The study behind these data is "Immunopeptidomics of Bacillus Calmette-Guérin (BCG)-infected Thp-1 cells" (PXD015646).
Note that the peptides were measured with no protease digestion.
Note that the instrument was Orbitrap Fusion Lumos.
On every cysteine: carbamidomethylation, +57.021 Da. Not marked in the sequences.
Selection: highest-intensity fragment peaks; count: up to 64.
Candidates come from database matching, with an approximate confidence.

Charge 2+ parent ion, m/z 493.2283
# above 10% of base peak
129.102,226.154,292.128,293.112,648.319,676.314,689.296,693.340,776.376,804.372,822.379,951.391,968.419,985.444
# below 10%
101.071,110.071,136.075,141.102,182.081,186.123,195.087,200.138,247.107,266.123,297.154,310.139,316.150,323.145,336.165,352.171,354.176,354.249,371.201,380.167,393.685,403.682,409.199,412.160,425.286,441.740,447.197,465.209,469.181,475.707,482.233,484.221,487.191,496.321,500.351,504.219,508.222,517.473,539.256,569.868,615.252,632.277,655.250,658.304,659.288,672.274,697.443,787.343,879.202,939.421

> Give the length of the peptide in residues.
Peptide length = 9 residues.

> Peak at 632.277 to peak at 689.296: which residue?
The two peaks differ by 57.019; this matches glycine (G), residue mass 57.021.

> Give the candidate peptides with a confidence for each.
{"(-17.03)-QGKGQGHQY": 0.99}

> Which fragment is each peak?
| m/z | ion |
|---|---|
| 101.07 | Q immonium |
| 110.07 | H immonium |
| 136.08 | Y immonium |
| 182.08 | y1 |
| 292.13 | y2-18 |
| 293.11 | y2-17 |
| 297.15 | b3 |
| 310.14 | y2 |
| 323.15 | int QGH |
| 336.17 | b4-18 |
| 354.18 | b4 |
| 371.20 | int GKGQ |
| 380.17 | int GQGH |
| 393.69 | b8-18^2+ |
| 409.20 | y7^2+ |
| 447.20 | y3 |
| 465.21 | b5-17 |
| 482.23 | b5 |
| 484.22 | precursor-18^2+ |
| 487.19 | y4-17 |
| 504.22 | y4 |
| 539.26 | b6 |
| 615.25 | y5-17 |
| 632.28 | y5 |
| 648.32 | a7 |
| 658.30 | b7-18 |
| 659.29 | b7-17 |
| 672.27 | y6-17 |
| 676.31 | b7 |
| 689.30 | y6 |
| 776.38 | a8 |
| 787.34 | b8-17 |
| 804.37 | b8 |
| 985.44 | precursor |